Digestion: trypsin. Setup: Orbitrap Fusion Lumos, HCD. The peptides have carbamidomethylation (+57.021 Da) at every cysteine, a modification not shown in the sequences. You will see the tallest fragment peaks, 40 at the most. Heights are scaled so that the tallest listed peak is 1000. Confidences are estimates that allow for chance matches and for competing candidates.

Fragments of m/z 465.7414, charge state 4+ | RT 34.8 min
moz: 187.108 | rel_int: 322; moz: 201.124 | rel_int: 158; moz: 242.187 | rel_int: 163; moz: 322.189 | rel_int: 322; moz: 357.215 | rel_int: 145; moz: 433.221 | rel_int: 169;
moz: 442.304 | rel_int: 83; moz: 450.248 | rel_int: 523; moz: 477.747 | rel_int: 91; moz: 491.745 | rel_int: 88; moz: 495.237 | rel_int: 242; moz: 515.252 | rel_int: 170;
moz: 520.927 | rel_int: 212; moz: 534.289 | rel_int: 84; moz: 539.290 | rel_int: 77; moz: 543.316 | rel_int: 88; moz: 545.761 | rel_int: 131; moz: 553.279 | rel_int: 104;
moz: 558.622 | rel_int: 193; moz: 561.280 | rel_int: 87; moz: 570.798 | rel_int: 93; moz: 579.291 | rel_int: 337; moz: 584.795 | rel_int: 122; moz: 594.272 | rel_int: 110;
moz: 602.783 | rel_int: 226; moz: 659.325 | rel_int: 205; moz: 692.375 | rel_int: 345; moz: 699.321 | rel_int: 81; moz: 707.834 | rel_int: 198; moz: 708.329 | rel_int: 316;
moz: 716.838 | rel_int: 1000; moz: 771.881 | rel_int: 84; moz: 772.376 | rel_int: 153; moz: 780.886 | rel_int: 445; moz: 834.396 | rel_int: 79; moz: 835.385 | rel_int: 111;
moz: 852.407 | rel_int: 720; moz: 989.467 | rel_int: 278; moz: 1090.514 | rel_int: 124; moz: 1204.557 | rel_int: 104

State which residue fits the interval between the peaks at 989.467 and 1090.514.
The distance between the peaks is 101.047, which fits the residue mass of threonine (T), 101.048.

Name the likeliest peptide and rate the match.
SVLKDINTHCLEQFR (99%)

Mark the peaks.
y2 = 322.19, y3 = 450.25, y4 = 579.29, y5 = 692.38, y6 = 852.41, y7 = 989.47, y7(2+) = 495.24, y8 = 1090.51, y8(2+) = 545.76, y9 = 1204.56, y9(2+) = 602.78, y10(2+) = 659.33, y11(2+) = 716.84, y12(2+) = 780.89, y12(3+) = 520.93, y13(3+) = 558.62, b2 = 187.11, b5 = 543.32, b10(2+) = 584.80, y3-NH3 = 433.22, y4-H2O = 561.28, y6-H2O = 834.40, y6-NH3 = 835.39, y9-NH3(2+) = 594.27, y11-H2O(2+) = 707.83, y11-NH3(2+) = 708.33, y12-H2O(2+) = 771.88, y12-NH3(2+) = 772.38, internal LK = 242.19, internal LKD = 357.22

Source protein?
NADH-ubiquinone oxidoreductase (CTHT_0010950, G0S0R3, Chaetomium thermophilum), residues 82 to 96.

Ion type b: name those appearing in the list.
b2, b5 and b10.

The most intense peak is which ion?
What appears at m/z 716.838 is y11(2+), namely the last 11 residues (DINTHCLEQFR), charge 2+.